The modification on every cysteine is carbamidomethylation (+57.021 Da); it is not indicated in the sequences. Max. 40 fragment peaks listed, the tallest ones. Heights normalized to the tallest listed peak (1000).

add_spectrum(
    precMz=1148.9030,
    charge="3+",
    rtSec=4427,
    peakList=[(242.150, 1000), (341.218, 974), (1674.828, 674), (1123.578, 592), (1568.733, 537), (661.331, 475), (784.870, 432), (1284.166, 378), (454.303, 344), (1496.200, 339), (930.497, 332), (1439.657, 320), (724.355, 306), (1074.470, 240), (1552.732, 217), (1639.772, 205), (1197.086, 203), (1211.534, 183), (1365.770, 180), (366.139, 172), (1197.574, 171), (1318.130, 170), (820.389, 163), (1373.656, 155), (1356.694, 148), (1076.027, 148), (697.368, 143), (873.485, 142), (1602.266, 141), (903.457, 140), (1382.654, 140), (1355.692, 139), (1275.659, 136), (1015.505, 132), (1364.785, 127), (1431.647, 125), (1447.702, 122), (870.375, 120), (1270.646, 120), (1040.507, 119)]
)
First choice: IQVILDQNQNQAAQQLAPLFHGFSCSFQNK - high
Theoretical neutral mass: 3443.7045 Da
Matched intensity: 52%
Cleavages seen: 13 of 29
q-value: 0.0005
Species: Psylliodes chrysocephalus
Specificity: one end was not made by the enzyme
Peaks accounted for:
m/z 242.15: b(2)
m/z 341.22: b(3)
m/z 454.30: b(4)
m/z 784.87: y(13)++
m/z 820.39: y(14)++
m/z 870.38: y(7)
m/z 1040.51: y(18)++
m/z 1074.47: y(9)
m/z 1076.03: y(19)++
m/z 1197.09: y(21)++
m/z 1211.53: y(10)
m/z 1318.13: y(23)++
m/z 1373.66: y(24)-NH3++
m/z 1439.66: y(25)++
m/z 1496.20: y(26)++
m/z 1568.73: y(13)
m/z 1639.77: y(14)

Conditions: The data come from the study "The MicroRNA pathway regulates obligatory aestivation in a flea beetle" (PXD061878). Species of origin: Psylliodes chrysocephalus. Experimental condition: material: whole body, adult females (pool of 4). Peptides were generated by digestion with trypsin. Measured on Q Exactive (HCD).